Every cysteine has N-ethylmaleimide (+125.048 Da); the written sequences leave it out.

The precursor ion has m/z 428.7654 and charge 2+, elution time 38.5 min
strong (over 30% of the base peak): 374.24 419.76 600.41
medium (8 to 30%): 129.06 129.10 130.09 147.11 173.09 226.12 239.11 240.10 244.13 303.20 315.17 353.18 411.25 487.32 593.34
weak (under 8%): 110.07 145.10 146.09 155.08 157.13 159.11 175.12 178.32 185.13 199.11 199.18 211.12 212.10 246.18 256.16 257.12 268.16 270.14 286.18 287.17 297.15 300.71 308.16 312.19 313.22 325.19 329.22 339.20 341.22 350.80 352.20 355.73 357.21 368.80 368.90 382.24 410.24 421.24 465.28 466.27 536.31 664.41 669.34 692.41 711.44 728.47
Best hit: QQLLAGVK
Certainty: 0.99
Next best: -
Modified residues: none | Elemental formula: C38H69N11O11 | Error: -1.8 ppm | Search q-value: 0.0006 | Precursor neutral mass: 855.516 Da | Residues whose order the peaks leave open: none
What each peak is:
m/z 419.76: precursor-H2O^2+
m/z 374.24: y4
m/z 600.41: y6
m/z 487.32: y5
m/z 147.11: y1
m/z 240.10: b2-NH3
m/z 303.20: y3
m/z 353.18: b3-NH3
m/z 593.34: b6-H2O
m/z 129.10: y1-H2O
m/z 130.09: y1-NH3
m/z 129.06: AG internal
m/z 239.11: b2-H2O
m/z 692.41: b7-H2O
m/z 466.27: b4-NH3
m/z 185.13: LA internal
m/z 246.18: y2
m/z 157.13: LA-CO internal
m/z 357.21: y4-NH3
m/z 711.44: y7-NH3
m/z 257.12: b2
m/z 352.20: b3-H2O
m/z 465.28: b4-H2O
m/z 341.22: LAGV internal
m/z 536.31: b5-H2O
m/z 300.71: y6^2+
m/z 286.18: y3-NH3
m/z 728.47: y7

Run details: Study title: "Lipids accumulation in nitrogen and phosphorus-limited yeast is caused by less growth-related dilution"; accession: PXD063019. The study's record names Yarrowia lipolytica and Rhodotorula toruloides. The protease used was trypsin. Which fragmentation method? HCD.